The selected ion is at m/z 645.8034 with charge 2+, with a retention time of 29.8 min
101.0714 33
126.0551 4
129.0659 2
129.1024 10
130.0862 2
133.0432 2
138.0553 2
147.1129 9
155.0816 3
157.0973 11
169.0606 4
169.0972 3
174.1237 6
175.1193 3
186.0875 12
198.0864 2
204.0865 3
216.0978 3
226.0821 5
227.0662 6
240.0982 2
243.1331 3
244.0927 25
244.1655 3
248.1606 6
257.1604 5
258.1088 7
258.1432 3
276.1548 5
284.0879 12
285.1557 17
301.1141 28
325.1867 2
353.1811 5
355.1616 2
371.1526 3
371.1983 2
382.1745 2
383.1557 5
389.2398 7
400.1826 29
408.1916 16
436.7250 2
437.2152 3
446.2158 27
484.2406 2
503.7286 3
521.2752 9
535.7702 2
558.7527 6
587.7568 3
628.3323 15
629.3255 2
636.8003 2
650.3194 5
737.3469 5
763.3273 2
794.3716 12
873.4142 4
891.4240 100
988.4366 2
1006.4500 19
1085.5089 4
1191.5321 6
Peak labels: 147.11 y1 +K | 248.16 y2 +T | 408.19 y3 +C[+57.0215] | 521.28 y4 +I | 650.32 y5 +E | 737.35 y6 +S | 794.37 y7 +G | 891.42 y8 +P | 446.22 y8(2+) | 1006.45 y9 +D | 503.73 y9(2+) | 1191.53 y11 +GQ | 157.10 b2 +VG | 285.16 b3 +Q | 400.18 b4 +D | 130.09 y1-17 | 873.41 y8-18 | 437.22 y8-18(2+) | 988.44 y9-18 | 558.75 y10-18(2+) | 587.76 y11-17(2+) | 382.17 b4-18 | 383.16 b4-17 | 129.10 a2 | 257.16 a3 | 636.80 precursor-18(2+) | 155.08 internal-PG | 186.09 internal-GQ | 216.10 internal-QD-28 | 243.13 internal-EI | 244.09 internal-QD | 301.11 internal-GQD | 484.24 internal-PGSEI | 101.07 imm(Q) | 133.04 imm(C(cam))
Top candidate: VGQDPGSEIC[+57.0215]TK
Estimated confidence: high
Elemental formula: C52H87N15O21S
Taxon: Giardia intestinalis
Order not fixed by the main ion series: none

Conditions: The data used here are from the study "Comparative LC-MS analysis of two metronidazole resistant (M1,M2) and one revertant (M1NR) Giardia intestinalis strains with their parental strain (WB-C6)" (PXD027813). The sample analysed here came from Giardia lamblia ATCC 50803. The sample: material: trophozoite cells; medium: TYI-S-33; strain: WB-C6; genotype: parental, metronidazole sensitive. The proteins underwent trypsin digestion. Acquired on Q Exactive Plus with HCD.